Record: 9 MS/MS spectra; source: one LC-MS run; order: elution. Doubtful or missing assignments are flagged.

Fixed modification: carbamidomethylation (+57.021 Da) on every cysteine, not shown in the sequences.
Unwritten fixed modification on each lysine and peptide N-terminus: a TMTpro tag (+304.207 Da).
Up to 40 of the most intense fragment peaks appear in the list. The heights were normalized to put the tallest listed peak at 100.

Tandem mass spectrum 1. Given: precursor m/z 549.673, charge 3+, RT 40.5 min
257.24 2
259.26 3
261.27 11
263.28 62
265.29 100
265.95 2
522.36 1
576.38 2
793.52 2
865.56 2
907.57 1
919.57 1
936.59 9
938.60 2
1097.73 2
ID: no peptide assigned

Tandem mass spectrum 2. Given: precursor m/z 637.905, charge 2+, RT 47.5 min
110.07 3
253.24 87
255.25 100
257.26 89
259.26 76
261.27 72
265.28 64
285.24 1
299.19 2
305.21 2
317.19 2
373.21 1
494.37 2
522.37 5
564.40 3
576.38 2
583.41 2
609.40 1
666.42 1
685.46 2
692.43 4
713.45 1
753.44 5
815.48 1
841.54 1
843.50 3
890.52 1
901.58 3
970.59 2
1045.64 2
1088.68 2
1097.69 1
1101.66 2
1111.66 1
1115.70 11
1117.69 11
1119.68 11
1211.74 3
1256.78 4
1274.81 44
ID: none found

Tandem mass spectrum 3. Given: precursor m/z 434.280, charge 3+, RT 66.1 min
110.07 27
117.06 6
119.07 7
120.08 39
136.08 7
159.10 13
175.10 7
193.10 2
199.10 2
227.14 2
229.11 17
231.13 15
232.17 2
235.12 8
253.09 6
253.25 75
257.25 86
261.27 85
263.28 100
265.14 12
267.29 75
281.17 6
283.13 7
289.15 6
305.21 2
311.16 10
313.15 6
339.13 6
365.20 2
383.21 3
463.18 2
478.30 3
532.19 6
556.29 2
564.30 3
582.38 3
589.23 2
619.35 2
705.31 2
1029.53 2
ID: no peptide assigned

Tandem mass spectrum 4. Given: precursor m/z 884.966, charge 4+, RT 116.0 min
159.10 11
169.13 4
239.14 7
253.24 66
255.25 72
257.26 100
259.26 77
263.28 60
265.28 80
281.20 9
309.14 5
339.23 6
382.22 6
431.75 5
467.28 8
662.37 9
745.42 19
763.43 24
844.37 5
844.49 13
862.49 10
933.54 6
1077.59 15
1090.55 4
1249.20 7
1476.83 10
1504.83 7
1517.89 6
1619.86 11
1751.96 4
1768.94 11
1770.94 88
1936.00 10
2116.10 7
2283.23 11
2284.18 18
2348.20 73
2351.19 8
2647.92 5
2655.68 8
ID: none found

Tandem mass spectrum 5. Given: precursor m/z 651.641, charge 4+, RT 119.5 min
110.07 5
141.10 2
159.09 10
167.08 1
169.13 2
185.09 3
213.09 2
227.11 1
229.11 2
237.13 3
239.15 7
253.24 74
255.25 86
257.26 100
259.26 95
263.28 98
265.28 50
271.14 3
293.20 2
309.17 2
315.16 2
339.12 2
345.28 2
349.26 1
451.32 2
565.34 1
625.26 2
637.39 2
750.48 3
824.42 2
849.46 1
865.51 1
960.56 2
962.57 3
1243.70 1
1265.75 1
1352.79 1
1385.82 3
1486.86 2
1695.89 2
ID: not identified

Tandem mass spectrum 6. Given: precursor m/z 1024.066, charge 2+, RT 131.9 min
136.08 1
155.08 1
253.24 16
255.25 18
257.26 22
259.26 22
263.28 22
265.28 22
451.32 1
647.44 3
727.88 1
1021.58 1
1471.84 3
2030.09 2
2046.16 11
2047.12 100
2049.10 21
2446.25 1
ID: CLFASGSPFEPVK (0.55) or something unlisted (0.45)
Assignments:
136.08 1 unknown
155.08 1 unknown
253.24 16 unknown
255.25 18 unknown
257.26 22 unknown
259.26 22 unknown
263.28 22 unknown
265.28 22 unknown
451.32 1 y1
647.44 3 y3
727.88 1 unknown
1021.58 1 unknown
1471.84 3 unknown
2030.09 2 unknown
2046.16 11 unknown
2047.12 100 parent
2049.10 21 unknown
2446.25 1 unknown

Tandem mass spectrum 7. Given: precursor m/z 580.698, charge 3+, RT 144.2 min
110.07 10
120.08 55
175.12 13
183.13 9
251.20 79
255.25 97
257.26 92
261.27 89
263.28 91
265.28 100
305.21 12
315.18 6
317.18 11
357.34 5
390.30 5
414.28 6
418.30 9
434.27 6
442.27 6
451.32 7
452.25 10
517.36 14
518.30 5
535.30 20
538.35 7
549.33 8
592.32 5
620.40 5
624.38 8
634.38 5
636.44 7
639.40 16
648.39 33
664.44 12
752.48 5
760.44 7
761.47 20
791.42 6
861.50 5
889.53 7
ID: ETILQVITSK (0.90)
Cleavages seen: 8 of 9
Order not fixed by the main ion series: E1-T2
Assignments:
110.07 10 unknown
120.08 55 unknown
175.12 13 unknown
183.13 9 unknown
251.20 79 unknown
255.25 97 unknown
257.26 92 unknown
261.27 89 unknown
263.28 91 unknown
265.28 100 unknown
305.21 12 intact tag
315.18 6 unknown
317.18 11 unknown
357.34 5 unknown
390.30 5 unknown
414.28 6 unknown
418.30 9 unknown
434.27 6 unknown
442.27 6 unknown
451.32 7 y1
452.25 10 unknown
517.36 14 unknown
518.30 5 unknown
535.30 20 b2
538.35 7 y2
549.33 8 unknown
592.32 5 unknown
620.40 5 a3
624.38 8 unknown
634.38 5 unknown
636.44 7 unknown
639.40 16 y3
648.39 33 b3
664.44 12 unknown
752.48 5 y4
760.44 7 unknown
761.47 20 b4
791.42 6 unknown
861.50 5 unknown
889.53 7 b5

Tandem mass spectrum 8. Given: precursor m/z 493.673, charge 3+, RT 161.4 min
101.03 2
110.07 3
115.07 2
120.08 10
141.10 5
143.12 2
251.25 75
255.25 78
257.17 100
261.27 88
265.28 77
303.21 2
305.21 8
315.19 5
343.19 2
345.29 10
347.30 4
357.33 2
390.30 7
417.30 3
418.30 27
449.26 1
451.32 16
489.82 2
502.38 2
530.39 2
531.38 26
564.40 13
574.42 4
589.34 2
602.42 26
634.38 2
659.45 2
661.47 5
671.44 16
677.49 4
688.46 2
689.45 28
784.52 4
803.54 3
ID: LLASLLIK (0.45) or LLASILLK (0.45)
Assignments (top candidate):
101.03 2 unknown
110.07 3 unknown
115.07 2 unknown
120.08 10 unknown
141.10 5 unknown
143.12 2 unknown
251.25 75 unknown
255.25 78 unknown
257.17 100 unknown
261.27 88 unknown
265.28 77 unknown
303.21 2 unknown
305.21 8 unknown
315.19 5 unknown
343.19 2 unknown
345.29 10 unknown
347.30 4 unknown
357.33 2 unknown
390.30 7 a1
417.30 3 unknown
418.30 27 b1
449.26 1 unknown
451.32 16 y1
489.82 2 unknown
502.38 2 unknown
530.39 2 unknown
531.38 26 b2
564.40 13 y2
574.42 4 a3
589.34 2 unknown
602.42 26 b3
634.38 2 unknown
659.45 2 unknown
661.47 5 unknown
671.44 16 b4-H2O
677.49 4 y3
688.46 2 unknown
689.45 28 b4
784.52 4 b5-H2O
803.54 3 unknown

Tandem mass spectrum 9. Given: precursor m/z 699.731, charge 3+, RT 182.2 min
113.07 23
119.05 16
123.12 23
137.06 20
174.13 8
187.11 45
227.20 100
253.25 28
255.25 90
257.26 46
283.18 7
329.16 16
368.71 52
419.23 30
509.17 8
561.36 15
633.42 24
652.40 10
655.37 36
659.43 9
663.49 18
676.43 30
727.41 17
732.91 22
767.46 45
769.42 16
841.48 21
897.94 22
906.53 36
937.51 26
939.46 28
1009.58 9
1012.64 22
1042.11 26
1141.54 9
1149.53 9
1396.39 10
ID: no reliable match

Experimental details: The sample material stems from Cricetulus griseus. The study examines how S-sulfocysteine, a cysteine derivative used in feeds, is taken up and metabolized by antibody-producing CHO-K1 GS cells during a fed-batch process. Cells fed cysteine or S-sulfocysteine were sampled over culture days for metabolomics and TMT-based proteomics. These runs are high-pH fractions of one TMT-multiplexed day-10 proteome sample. Experimental condition: run type: fraction series; strain: CHO-K1 GS; material: cells; extract: tryptic peptides, high pH reversed-phase fraction; fraction: fraction 4. Proteins were cut into peptides with trypsin. Instrument = timsTOF Pro.